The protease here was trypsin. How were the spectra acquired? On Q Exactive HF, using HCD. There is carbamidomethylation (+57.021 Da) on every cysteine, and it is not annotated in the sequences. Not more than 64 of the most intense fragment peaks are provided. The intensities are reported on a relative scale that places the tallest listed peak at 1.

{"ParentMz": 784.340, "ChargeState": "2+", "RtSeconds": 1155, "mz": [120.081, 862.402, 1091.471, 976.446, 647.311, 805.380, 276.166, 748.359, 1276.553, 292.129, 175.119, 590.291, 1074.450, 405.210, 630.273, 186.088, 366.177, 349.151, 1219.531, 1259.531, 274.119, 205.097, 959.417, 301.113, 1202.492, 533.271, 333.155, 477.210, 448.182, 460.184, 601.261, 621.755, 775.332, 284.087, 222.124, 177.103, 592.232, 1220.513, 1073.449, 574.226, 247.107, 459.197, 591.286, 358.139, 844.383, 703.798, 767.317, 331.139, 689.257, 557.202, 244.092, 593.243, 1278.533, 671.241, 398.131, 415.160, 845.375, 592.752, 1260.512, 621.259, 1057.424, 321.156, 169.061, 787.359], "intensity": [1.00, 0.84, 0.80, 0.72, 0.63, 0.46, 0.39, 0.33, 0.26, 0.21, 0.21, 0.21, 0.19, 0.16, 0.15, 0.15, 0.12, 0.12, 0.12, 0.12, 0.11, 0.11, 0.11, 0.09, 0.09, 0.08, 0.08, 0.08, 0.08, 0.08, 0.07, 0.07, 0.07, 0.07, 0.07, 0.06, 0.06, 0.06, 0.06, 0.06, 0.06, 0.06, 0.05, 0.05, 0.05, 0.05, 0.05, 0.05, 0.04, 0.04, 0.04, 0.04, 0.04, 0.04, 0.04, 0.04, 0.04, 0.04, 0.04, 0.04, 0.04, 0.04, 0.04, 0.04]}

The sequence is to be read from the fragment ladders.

The precursor appears at m/z 784.340 with charge 2+; its neutral mass is 1566.665 Da.

y-ion ladder, read starting at the C-terminus, from H2O plus a proton (19.018):
y1 175.119: +156.101 = R
y2 276.166: +101.047 = T
y3 405.210: +129.044 = E
y4 533.271: +128.061 = Q
y5 590.291: +57.020 = G
y6 647.311: +57.020 = G
y7 748.359: +101.048 = T
y8 805.380: +57.021 = G
y9 862.402: +57.022 = G
y10 976.446: +114.044 = N
y11 1091.471: +115.025 = D
y12 1219.531: +128.060 = Q
y13 1276.553: +57.022 = G
From the last y ion to the whole peptide (MH+): 291.12 = possibly Q + Y (order not shown)

For the b series, read from the N-terminus and start from a proton (1.007):
b(n) 292.129: +291.122 = possibly Q + Y (order not shown)
b(n) 349.151: +57.022 = G
b(n) 477.210: +128.059 = Q
b(n) 592.232: +115.022 = D

Reading, N- to C-terminus: [291.122 Da]GQDNGGTGGQETR (unresolved stretches are given as masses).

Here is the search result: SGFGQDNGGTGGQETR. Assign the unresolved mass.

291.122 = SGF (calculated 291.122)
Whole peptide: calculated 1566.666 Da, measured 1566.665.

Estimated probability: 99%
Peaks accounted for:
mz,ion
175.12,y(1)
276.17,y(2)
405.21,y(3)
533.27,y(4)
590.29,y(5)
647.31,y(6)
748.36,y(7)
805.38,y(8)
862.40,y(9)
976.45,y(10)
1091.47,y(11)
1219.53,y(12)
1276.55,y(13)
292.13,b(3)
349.15,b(4)
477.21,b(5)
592.23,b(6)
845.38,y(9)-NH3
959.42,y(10)-NH3
1074.45,y(11)-NH3
601.26,y(12)-H2O^2+
1259.53,y(13)-NH3
703.80,y(14)-NH3^2+
274.12,b(3)-H2O
331.14,b(4)-H2O
459.20,b(5)-H2O
460.18,b(5)-NH3
574.23,b(6)-H2O
689.26,b(7)-NH3
321.16,a(4)
775.33,p-H2O^2+
177.10,GF-CO internal
186.09,GQ internal
205.10,GF internal
244.09,QD internal
301.11,GQD internal
333.16,FGQ internal
358.14,QDN internal
415.16,GQDN internal
448.18,FGQD internal
120.08,immonium F